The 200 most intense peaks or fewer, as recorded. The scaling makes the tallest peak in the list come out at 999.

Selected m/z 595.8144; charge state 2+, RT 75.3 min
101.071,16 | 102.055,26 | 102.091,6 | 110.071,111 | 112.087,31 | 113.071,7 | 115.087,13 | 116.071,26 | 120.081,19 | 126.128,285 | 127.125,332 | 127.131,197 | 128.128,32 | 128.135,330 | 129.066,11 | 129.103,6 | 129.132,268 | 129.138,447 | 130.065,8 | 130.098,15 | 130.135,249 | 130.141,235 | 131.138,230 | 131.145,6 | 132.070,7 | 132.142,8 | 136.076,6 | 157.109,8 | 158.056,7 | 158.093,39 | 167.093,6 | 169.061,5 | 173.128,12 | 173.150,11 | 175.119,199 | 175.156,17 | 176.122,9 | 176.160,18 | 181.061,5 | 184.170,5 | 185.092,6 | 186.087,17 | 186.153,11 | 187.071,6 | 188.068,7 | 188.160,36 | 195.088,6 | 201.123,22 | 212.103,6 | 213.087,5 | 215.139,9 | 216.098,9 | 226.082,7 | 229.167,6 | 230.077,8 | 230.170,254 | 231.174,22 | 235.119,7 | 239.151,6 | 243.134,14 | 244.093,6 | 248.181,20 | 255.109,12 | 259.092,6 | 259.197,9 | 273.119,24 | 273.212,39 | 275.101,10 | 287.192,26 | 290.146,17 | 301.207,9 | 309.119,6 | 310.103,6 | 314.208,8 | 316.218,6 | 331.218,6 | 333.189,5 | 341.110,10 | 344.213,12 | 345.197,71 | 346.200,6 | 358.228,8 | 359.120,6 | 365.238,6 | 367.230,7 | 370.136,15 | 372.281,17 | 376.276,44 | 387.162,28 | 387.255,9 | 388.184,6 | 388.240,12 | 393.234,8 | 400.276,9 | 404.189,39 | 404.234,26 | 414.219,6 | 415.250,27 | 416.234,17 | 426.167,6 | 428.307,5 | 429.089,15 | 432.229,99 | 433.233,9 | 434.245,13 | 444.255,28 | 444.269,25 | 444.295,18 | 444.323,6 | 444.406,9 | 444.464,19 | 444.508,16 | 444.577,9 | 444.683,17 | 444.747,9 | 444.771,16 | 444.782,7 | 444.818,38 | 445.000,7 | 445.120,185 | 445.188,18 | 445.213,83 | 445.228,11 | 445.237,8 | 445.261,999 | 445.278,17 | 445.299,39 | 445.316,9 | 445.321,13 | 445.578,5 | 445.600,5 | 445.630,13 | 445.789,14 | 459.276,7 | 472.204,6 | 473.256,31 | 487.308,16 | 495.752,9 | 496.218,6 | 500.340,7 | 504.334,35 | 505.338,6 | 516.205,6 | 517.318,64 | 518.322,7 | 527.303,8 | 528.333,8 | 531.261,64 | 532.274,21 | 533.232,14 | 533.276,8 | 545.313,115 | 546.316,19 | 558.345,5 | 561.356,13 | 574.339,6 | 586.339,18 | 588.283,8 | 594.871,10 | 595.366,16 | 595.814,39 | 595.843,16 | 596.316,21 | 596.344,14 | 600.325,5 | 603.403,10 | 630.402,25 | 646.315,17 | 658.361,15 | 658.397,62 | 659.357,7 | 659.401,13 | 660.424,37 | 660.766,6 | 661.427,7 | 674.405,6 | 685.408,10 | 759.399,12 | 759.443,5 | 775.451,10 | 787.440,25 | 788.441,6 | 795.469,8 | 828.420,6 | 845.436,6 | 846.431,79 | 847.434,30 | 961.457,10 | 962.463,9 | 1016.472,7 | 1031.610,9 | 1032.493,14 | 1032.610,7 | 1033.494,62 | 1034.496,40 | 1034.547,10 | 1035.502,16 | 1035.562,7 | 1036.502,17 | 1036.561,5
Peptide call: (tmt)-DSLLENDR
ID confidence: 99%
Mods: a TMT 6/10/11-plex tag on the N-terminus
Calculated monoisotopic mass: 1189.6142 Da
Precursor error: +0.1 ppm
Source protein: Clusterin (CLU, P10909)
Protein positions: 160-167
Neutral mass: 1189.614 Da
Order not fixed by the main ion series: none
Assignments: 129.138 [reporter]; 127.125 [reporter]; 128.135 [reporter]; 126.128 [reporter]; 129.132 [reporter]; 230.170 [intact tag]; 130.135 [reporter]; 130.141 [reporter]; 131.138 [reporter]; 175.119 [y1]; 127.131 [reporter]; 545.313 [b3]; 432.229 [b2]; 846.431 [y7]; 345.197 [b1]; 517.318 [a3]; 658.397 [b4]; 595.814 [prec 2+]; 158.093 [y1-NH3]; 404.189 [y3]; 128.128 [reporter]; 112.087 [imm R-NH3]; 847.434 [y7 M+1]; 387.162 [y3-NH3]; 102.055 [imm E]; 404.234 [a2]; 787.440 [b5]; 630.402 [a4]; 273.119 [y2-NH3]; 231.174 [intact tag M+1]; 596.316 [prec 2+ M+1]; 546.316 [b3 M+1]; 290.146 [y2]; 646.315 [y5]; 533.232 [y4]; 659.401 [b4 M+1]; 759.399 [y6]; 341.110 [internal-END-H2O]; 433.233 [b2 M+1]; 176.122 [y1 M+1]; 132.142 [reporter M+1]; 157.109 [y1-H2O]; 527.303 [b3-H2O]; 314.208 [internal-SLL]; 518.322 [a3 M+1]; 516.205 [y4-NH3]; 414.219 [b2-H2O]; 828.420 [y7-H2O]; 788.441 [b5 M+1]; 359.120 [internal-END]; 346.200 [b1 M+1]; 472.204 [internal-LEND]; 131.145 [reporter]; 759.443 [a5]

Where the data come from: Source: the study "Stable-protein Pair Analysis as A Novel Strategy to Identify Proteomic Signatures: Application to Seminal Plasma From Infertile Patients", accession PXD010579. The sample is from Homo sapiens. The study sought seminal plasma proteome signatures of infertile men grouped by semen parameters (normozoospermic, asthenozoospermic, oligozoospermic, azoospermic; 4 each). It used TMT 10-plex quantification in two multiplex pools, each with 8 patient samples plus a pooled internal control, and analysed stable-protein pairs. The single deposited run is one multiplexed pool mixing several patient groups. Sample conditions: material: seminal plasma. The protease here was trypsin. The measurements used LTQ Orbitrap Velos as the mass spectrometer and HCD for fragmentation.